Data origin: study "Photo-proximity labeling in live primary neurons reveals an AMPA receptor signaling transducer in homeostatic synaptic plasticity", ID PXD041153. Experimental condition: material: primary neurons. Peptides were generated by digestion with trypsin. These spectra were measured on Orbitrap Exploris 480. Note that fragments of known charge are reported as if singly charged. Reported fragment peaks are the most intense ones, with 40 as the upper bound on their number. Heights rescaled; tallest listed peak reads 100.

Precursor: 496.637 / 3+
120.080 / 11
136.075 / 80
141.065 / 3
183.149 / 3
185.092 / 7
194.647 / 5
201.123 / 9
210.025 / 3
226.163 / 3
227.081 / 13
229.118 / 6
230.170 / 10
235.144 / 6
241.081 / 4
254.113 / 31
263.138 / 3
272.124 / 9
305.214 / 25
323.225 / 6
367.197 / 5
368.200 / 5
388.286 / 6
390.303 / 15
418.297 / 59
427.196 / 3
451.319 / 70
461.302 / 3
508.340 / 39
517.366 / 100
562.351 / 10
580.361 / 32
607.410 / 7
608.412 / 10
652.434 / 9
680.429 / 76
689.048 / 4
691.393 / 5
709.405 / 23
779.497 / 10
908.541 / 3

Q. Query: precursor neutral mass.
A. 1486.889 Da, i.e. (m/z − 1.00728) × 3.

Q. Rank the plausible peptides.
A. [TMTpro]-IVYVEEK[TMTpro]
Assignment confidence: 99%

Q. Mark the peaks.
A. 136.075 imm. Y; 201.123 internal-VE-CO; 226.163 y1^2; 229.118 internal-VE; 235.144 internal-VY-CO; 263.138 internal-VY; 305.214 whole tag; 390.303 a1; 418.297 b1; 451.319 y1; 517.366 b2; 562.351 y2-H2O; 580.361 y2; 652.434 a3; 680.429 b3; 691.393 y3-H2O; 709.405 y3; 779.497 b4; 908.541 b5

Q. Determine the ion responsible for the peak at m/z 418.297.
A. m/z 418.297 = b1; the first residue (I), charge 1+.

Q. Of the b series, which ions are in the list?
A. b1, b2, b3, b4 and b5.